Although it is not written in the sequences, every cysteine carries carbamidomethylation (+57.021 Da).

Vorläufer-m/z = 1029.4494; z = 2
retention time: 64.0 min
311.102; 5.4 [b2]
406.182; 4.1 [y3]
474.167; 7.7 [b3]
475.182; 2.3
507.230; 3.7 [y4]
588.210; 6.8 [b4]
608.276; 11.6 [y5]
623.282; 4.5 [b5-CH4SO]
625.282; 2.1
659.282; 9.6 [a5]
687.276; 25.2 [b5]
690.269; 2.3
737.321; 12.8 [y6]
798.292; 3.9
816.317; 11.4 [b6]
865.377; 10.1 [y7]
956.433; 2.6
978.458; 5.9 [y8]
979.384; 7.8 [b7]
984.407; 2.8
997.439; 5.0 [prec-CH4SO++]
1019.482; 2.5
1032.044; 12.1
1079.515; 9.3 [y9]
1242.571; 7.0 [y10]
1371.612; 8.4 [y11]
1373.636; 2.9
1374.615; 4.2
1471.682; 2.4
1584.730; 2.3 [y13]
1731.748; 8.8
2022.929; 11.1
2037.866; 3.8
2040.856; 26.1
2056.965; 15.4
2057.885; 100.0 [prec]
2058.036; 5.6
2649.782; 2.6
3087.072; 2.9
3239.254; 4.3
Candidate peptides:
1) M(ox)YYNVEYTIQETTCAR (secure, 99%)
Mods: oxidation on M1
Calculated mass: 2056.8870 Da
Mass error: -1.4 ppm
Explained intensity: 68%
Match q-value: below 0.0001
From protein: Antihemorrhagic factor cHLP-B-like (fetub, A0A8C9YDK9)
Residues: 200-215
Neutral mass: 2056.884 Da

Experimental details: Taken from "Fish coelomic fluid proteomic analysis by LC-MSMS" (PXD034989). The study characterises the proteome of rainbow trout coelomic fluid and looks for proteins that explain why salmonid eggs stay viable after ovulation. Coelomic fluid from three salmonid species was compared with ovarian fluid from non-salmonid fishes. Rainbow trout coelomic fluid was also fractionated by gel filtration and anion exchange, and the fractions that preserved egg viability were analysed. Proteins were subjected to digestion with trypsin. Acquisition was done on timsTOF Pro.